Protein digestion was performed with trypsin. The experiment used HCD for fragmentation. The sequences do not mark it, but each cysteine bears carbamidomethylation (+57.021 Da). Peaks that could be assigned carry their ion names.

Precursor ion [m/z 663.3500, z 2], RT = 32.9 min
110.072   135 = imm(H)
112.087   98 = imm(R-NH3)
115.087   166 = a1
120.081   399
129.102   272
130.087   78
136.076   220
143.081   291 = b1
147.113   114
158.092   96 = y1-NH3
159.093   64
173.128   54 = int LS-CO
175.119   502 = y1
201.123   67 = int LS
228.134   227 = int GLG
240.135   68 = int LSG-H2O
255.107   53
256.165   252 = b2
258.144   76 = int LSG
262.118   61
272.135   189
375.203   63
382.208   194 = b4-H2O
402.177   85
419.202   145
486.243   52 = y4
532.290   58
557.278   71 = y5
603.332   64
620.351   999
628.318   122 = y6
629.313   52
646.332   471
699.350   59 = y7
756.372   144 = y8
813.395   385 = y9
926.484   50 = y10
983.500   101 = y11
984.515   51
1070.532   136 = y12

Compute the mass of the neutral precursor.
1324.685 Da; that is (m/z − 1.00728) times 2.

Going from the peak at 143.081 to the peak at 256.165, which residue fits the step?
The observed gap, 113.084, agrees with the residue mass of leucine or isoleucine (L/I), 113.084.

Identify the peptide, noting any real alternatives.
#1 [+43.0058]-VLSGLGGAAASSHR (confidence 99%)

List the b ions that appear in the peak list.
b1 and b2.